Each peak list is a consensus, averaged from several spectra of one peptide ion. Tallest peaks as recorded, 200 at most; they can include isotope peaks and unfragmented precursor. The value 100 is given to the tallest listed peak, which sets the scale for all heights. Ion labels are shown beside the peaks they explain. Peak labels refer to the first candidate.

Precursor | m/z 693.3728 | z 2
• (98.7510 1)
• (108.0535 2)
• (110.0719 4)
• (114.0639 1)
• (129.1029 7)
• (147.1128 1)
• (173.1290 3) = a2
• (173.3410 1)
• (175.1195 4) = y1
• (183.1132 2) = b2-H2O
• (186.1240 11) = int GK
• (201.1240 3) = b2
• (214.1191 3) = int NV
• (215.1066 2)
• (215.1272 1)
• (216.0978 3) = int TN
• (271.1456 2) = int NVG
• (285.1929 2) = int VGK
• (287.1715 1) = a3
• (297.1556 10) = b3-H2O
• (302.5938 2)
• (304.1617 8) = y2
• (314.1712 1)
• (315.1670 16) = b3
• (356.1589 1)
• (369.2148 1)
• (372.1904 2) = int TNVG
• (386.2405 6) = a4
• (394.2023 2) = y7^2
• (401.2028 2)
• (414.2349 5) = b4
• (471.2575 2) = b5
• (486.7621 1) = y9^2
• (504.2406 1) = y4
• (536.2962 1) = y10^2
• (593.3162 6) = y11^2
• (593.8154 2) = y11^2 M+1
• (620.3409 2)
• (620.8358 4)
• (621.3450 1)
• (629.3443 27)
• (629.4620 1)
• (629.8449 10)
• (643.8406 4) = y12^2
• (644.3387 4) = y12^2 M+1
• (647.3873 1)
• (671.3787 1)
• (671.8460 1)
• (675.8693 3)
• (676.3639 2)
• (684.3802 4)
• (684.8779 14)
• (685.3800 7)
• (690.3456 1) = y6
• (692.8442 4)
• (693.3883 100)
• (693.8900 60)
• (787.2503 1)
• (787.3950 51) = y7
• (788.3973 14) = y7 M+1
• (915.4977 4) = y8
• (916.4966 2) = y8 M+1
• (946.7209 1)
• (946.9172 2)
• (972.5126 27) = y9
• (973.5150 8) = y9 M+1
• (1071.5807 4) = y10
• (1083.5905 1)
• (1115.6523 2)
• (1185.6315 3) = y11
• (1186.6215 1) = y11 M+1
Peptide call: VTNVGKPSVAEER (confidence 99%)
Molecular formula: C58H100N18O21
Share of listed intensity explained: 44%
Backbone bonds with an ion: 10 of 12

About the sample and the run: Sample species: Escherichia coli. Fragmentation was done with HCD.